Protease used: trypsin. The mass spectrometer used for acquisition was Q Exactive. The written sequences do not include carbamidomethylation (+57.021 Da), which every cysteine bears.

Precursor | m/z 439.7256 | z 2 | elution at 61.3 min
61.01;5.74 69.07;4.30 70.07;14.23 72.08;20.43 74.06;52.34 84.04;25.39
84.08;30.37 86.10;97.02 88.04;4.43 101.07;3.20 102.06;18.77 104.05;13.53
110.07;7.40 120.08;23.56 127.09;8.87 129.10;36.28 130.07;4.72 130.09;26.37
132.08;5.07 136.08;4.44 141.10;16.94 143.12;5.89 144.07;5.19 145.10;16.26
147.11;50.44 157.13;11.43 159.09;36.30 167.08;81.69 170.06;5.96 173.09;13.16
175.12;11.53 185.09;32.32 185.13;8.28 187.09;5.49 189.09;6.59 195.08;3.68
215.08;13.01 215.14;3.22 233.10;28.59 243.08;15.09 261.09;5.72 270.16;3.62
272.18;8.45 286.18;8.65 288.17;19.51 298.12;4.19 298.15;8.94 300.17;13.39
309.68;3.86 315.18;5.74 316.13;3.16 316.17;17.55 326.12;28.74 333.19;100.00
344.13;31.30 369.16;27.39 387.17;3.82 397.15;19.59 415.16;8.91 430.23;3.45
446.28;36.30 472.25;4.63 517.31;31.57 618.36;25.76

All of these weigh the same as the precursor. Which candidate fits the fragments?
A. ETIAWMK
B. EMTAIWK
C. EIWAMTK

B, i.e. EMTAIWK. Per candidate, the matched b and y ions number 1 for A, 7 for B and 1 for C.

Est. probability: 0.98
Peak identities:
| m/z | ion |
|---|---|
| 147.11 | y1 |
| 333.19 | y2 |
| 446.28 | y3 |
| 517.31 | y4 |
| 618.36 | y5 |
| 309.68 | y5^2 |
| 261.09 | b2 |
| 129.10 | y1-H2O |
| 130.09 | y1-NH3 |
| 315.18 | y2-H2O |
| 316.17 | y2-NH3 |
| 243.08 | b2-H2O |
| 344.13 | b3-H2O |
| 415.16 | b4-H2O |
| 102.06 | a1 |
| 233.10 | a2 |
| 145.10 | internal-TA-CO |
| 157.13 | internal-AI-CO |
| 173.09 | internal-TA |
| 185.13 | internal-AI |
| 272.18 | internal-IW-CO |
| 286.18 | internal-TAI |
| 300.17 | internal-IW |
| 472.25 | internal-TAIW |
| 74.06 | T immonium |
| 84.04 | E-H2O immonium |
| 84.08 | K-NH3 immonium |
| 86.10 | L/I immonium |
| 104.05 | M immonium |
| 159.09 | W immonium |